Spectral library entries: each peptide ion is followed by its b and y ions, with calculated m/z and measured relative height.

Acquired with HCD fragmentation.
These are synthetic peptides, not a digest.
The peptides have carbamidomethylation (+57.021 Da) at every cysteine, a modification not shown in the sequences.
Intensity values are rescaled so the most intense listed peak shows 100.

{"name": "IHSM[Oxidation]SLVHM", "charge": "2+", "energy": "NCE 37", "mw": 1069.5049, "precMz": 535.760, "mz_array": [820.3692, 784.4022, 733.3372, 685.3338, 586.3018, 572.2497, 499.2697, 485.2177, 479.2177, 386.1856, 338.1823, 287.1172, 251.1503, 150.0583], "intensity_array": [19, 8, 4, 9, 5, 14, 5, 3, 16, 10, 7, 100, 70, 7], "ann": ["y7", "b7", "y6", "b6", "y5", "b5", "y4", "b4", "y8^2", "y3", "b3", "y2", "b2", "y1"]}

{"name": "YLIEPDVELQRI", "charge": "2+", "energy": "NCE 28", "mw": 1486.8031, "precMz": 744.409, "mz_array": [1324.7471, 1211.6631, 1098.5790, 969.5364, 872.4836, 757.4567, 658.3882, 549.7931, 529.3456, 519.2813, 485.2718, 416.2616, 390.2387, 288.2030, 277.1547], "intensity_array": [1, 21, 30, 100, 5, 11, 8, 2, 6, 11, 33, 4, 18, 3, 71], "ann": ["y11", "y10", "y9", "y8", "y7", "y6", "y5", "y9^2", "y4", "b4", "y8^2", "y3", "b3", "y2", "b2"]}

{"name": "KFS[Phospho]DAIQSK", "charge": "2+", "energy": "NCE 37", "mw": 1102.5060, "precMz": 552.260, "mz_array": [870.3757, 828.3499, 742.3171, 661.3515, 629.2331, 558.1960, 546.3246, 475.2875, 362.2034, 276.1707, 234.1448, 147.1128], "intensity_array": [4, 4, 17, 28, 19, 11, 32, 23, 51, 57, 100, 45], "ann": ["b7", "y7", "b6", "y6", "b5", "b4", "y5", "y4", "y3", "b2", "y2", "y1"]}

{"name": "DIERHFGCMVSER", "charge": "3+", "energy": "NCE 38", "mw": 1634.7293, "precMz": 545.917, "mz_array": [1122.4819, 1015.4414, 985.4230, 855.4108, 838.3546, 798.3893, 781.3331, 704.3165, 651.3209, 639.7952, 621.3025, 573.7446, 561.7446, 514.2620, 508.2244, 490.2620, 428.2090, 399.6983, 391.1936, 326.1641, 304.1616, 229.1183, 175.1190], "intensity_array": [7, 6, 23, 10, 63, 4, 26, 52, 60, 18, 45, 5, 6, 61, 20, 64, 18, 5, 49, 15, 10, 17, 100], "ann": ["y9", "b8", "y8", "b7", "y7", "b6", "y6", "y11^2", "b5", "y10^2", "y5", "b9^2", "y9^2", "b4", "b8^2", "y4", "b7^2", "b6^2", "y3", "b5^2", "y2", "b2", "y1"]}

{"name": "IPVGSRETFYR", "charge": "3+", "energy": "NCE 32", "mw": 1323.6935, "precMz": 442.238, "mz_array": [715.3409, 606.3120, 586.2984, 557.7856, 508.2514, 485.2507, 479.7407, 338.1823, 211.1441, 175.1190], "intensity_array": [3, 100, 4, 97, 85, 2, 1, 2, 3, 11], "ann": ["y5", "y10^2", "y4", "y9^2", "y8^2", "y3", "y7^2", "y2", "b2", "y1"]}

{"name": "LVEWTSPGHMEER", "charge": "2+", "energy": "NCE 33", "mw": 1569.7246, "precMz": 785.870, "mz_array": [1358.5793, 1229.5367, 1043.4575, 942.4098, 855.3777, 758.3250, 729.3275, 716.3614, 701.3035, 679.7933, 629.3293, 615.2720, 564.2446, 528.2817, 522.2324, 471.7085, 433.2041, 428.1925, 379.6661, 342.2024, 304.1616, 213.1598, 175.1190], "intensity_array": [25, 31, 70, 60, 100, 12, 4, 1, 8, 9, 5, 10, 11, 6, 5, 12, 8, 19, 1, 31, 21, 61, 14], "ann": ["y11", "y10", "y9", "y8", "y7", "y6", "y12^2", "b6", "y5", "y11^2", "b5", "y10^2", "y4", "b4", "y9^2", "y8^2", "y3", "y7^2", "y6^2", "b3", "y2", "b2", "y1"]}